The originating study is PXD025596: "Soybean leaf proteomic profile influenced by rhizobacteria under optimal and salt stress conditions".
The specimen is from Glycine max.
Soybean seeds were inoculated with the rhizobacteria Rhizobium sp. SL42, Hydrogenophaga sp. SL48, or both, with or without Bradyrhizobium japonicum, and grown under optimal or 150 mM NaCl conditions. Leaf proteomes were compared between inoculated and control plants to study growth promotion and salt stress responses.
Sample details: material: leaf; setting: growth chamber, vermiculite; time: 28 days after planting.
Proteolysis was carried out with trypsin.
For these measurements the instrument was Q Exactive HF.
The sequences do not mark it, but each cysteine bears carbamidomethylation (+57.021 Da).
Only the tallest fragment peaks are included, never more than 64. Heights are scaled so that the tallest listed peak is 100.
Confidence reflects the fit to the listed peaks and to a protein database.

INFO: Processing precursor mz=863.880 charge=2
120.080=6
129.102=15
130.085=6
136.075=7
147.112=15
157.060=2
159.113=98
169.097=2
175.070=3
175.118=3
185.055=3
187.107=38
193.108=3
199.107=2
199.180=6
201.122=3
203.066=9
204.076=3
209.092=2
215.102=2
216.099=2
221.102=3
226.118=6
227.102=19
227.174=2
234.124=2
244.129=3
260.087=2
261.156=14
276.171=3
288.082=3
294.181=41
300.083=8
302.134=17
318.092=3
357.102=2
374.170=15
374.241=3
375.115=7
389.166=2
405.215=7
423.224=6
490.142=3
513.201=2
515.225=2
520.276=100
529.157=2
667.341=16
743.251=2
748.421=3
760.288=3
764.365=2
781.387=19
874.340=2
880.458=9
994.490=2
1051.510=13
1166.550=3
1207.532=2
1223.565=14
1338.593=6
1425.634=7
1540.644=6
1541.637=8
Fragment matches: y(1) +K = 147.112 | y(2) +F = 294.181 | y(3) +E = 423.224 | y(4) +P = 520.276 | y(5) +F = 667.341 | y(6) +N = 781.387 | y(7) +V = 880.458 | y(8) +N = 994.490 | y(9) +G = 1051.510 | y(10) +D = 1166.550 | y(11) +G = 1223.565 | y(12) +D = 1338.593 | y(13) +S = 1425.634 | y(14) +D = 1540.644 | b(2) +SV = 187.107 | b(3) +D = 302.134 | b(4) +S = 389.166 | y(1)-H2O = 129.102 | y(1)-NH3 = 130.085 | y(2)-H2O = 276.171 | y(3)-H2O = 405.215 | y(6)-NH3 = 764.365 | b(2)-H2O = 169.097 | a(2) = 159.113 | DS-CO internal = 175.070 | DS-H2O internal = 185.055 | PE-CO internal = 199.107 | DS internal = 203.066 | PE-H2O internal = 209.092 | VD internal = 215.102 | PE internal = 227.102 | SDG internal = 260.087 | DGD internal = 288.082 | DSD-H2O internal = 300.083 | DSD internal = 318.092 | FPE internal = 374.170 | DSDG internal = 375.115 | imm(F) = 120.080 | y(14) M+1 = 1541.637
Candidate: SVDSDGDGNVNFPEFK
P(correct): 0.99
Modified residues: none
Molecular formula: C74H107N19O29
Theoretical neutral mass: 1725.7482 Da
Bonds covered: 14 of 15
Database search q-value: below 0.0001
Precursor neutral mass: 1725.745 Da
Order not shown by the fragments: S1-V2